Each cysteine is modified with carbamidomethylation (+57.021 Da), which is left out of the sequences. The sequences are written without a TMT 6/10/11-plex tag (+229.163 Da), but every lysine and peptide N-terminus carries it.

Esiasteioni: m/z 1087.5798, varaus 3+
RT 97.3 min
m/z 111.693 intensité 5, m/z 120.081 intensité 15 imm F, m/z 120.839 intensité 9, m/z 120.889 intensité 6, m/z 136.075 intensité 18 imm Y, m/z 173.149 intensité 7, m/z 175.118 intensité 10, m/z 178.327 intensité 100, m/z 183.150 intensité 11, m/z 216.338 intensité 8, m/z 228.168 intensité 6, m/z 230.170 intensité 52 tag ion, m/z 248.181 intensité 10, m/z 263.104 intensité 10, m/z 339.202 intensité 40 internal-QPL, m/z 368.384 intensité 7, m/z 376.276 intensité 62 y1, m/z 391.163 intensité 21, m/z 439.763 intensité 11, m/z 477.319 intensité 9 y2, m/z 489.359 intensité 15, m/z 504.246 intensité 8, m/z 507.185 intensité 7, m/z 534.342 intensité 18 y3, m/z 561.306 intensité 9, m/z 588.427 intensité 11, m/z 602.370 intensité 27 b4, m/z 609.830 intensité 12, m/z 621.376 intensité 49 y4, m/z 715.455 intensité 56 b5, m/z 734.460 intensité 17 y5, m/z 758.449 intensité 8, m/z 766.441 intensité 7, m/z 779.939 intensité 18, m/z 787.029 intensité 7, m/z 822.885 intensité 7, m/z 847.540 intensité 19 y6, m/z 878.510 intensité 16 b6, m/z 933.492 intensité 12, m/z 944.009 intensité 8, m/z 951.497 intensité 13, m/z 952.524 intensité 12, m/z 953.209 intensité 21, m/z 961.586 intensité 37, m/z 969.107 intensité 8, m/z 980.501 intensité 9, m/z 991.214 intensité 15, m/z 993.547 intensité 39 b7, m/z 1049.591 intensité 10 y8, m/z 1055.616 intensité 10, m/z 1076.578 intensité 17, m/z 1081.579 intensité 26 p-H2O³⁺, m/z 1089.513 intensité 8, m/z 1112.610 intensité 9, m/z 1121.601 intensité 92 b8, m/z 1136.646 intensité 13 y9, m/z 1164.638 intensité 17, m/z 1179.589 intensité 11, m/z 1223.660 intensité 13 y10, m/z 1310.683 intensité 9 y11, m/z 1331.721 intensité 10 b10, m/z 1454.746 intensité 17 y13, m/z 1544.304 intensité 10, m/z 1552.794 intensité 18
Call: SATLLYDQPLQVFTGSSSSSDLISGTK
Confidence: confident, 99%
Chemical formula: C138[13C]8H236N32[15N]2O49; Calculated monoisotopic mass: 3259.7229 Da; Mass error: -1.6 ppm; Matched intensity: 53%; Protein match: Erbin (ERBIN, Q96RT1); Residues: 915-941; Observed mass: 3259.718 Da

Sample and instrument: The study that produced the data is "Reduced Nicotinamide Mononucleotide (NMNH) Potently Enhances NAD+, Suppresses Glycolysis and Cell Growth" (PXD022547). The origin of the sample is Homo sapiens. Conditions of this sample: material: cultured cells. Proteolysis: trypsin. Measured on Orbitrap Fusion Lumos (HCD).